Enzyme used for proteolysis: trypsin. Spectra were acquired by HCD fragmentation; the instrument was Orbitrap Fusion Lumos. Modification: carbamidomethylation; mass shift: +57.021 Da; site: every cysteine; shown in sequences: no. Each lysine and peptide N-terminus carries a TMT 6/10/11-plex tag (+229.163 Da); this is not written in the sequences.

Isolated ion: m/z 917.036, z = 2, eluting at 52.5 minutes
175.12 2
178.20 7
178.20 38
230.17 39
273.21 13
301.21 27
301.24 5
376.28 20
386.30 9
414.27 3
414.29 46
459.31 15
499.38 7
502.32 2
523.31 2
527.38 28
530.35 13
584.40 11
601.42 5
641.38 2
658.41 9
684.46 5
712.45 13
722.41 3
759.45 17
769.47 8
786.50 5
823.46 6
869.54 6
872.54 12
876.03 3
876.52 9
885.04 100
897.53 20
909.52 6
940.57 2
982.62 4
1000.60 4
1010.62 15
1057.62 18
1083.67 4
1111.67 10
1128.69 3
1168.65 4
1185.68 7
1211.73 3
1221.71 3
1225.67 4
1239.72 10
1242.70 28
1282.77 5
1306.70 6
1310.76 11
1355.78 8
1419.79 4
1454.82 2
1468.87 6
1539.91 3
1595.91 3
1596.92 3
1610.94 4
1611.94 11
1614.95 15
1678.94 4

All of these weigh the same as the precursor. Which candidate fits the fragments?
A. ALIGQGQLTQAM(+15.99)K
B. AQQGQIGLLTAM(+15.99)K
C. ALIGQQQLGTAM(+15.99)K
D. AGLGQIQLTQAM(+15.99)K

Answer: A, ALIGQGQLTQAM(+15.99)K. Per candidate, the matched b and y ions number 17 for A, 5 for B, 11 for C and 11 for D.

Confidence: 99%
Annotation: 230.17 (cleaved tag), 273.21 (a1), 301.21 (b1), 376.28 (y1), 386.30 (a2), 414.29 (b2), 459.31 (y2-CH4SO), 499.38 (a3), 523.31 (y2), 527.38 (b3), 530.35 (y3-CH4SO), 584.40 (b4), 658.41 (y4-CH4SO), 684.46 (a5), 712.45 (b5), 722.41 (y4), 759.45 (y5-CH4SO), 769.47 (b6), 823.46 (y5), 869.54 (a7), 872.54 (y6-CH4SO), 885.04 (parent-CH4SO 2+), 897.53 (b7), 982.62 (a8), 1000.60 (y7-CH4SO), 1010.62 (b8), 1057.62 (y8-CH4SO), 1083.67 (a9), 1111.67 (b9), 1185.68 (y9-CH4SO), 1211.73 (a10), 1221.71 (b10-H2O), 1239.72 (b10), 1242.70 (y10-CH4SO), 1282.77 (a11), 1306.70 (y10), 1310.76 (b11), 1355.78 (y11-CH4SO), 1419.79 (y11), 1468.87 (y12-CH4SO)